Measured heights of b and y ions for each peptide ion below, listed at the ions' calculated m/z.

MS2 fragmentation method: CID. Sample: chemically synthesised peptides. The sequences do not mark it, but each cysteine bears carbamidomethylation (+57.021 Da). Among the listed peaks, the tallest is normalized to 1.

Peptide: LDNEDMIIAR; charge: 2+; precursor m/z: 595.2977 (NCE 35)
```text
175.119	0.06 (y1)
229.118	0.16 (b2)
246.156	0.36 (y2)
343.161	0.06 (b3)
359.240	0.93 (y3)
472.204	0.82 (b4)
481.242	0.37 (y8++)
538.756	0.06 (y9++)
587.231	0.96 (b5)
603.365	0.38 (y5)
718.271	1.00 (b6)
831.355	0.26 (b7)
847.434	0.25 (y7)
944.439	0.23 (b8)
961.477	0.64 (y8)
1015.477	0.10 (b9)
1076.504	0.14 (y9)
```

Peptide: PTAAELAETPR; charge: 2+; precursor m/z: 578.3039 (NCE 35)
```text
175.119	0.03 (y1)
199.108	0.13 (b2)
270.145	0.15 (b3)
272.172	0.28 (y2)
341.182	0.23 (b4)
373.219	0.76 (y3)
408.217	0.01 (y7++)
443.735	0.02 (y8++)
470.225	0.39 (b5)
479.254	0.01 (y9++)
502.262	0.61 (y4)
529.777	0.08 (y10++)
573.299	0.26 (y5)
583.309	0.08 (b6)
654.346	0.24 (b7)
686.383	0.98 (y6)
783.388	0.29 (b8)
815.426	0.77 (y7)
884.436	0.17 (b9)
886.463	0.56 (y8)
957.500	1.00 (y9)
1058.548	0.21 (y10)
```

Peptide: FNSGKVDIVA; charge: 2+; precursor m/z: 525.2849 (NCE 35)
```text
189.123	0.05 (y2)
262.119	0.10 (b2)
349.151	0.01 (b3)
431.227	0.08 (b8++)
480.761	1.00 (b9++)
516.303	0.48 (y5)
534.267	0.08 (b5)
633.336	0.02 (b6)
701.419	0.04 (y7)
748.362	0.04 (b7)
788.451	0.17 (y8)
861.446	0.35 (b8)
902.494	0.01 (y9)
960.515	0.02 (b9)
```

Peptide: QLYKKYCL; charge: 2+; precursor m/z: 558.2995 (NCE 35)
```text
242.150	0.13 (b2)
292.133	0.42 (y2)
356.197	0.05 (y5++)
405.213	0.14 (b3)
412.737	0.03 (b6++)
437.728	0.21 (y6++)
455.196	0.19 (y3)
492.752	0.50 (b7++)
494.270	0.23 (y7++)
533.308	0.04 (b4)
583.291	0.52 (y4)
661.403	0.08 (b5)
711.386	0.41 (y5)
824.466	0.07 (b6)
874.449	1.00 (y6)
984.497	0.02 (b7)
987.533	0.03 (y7)
```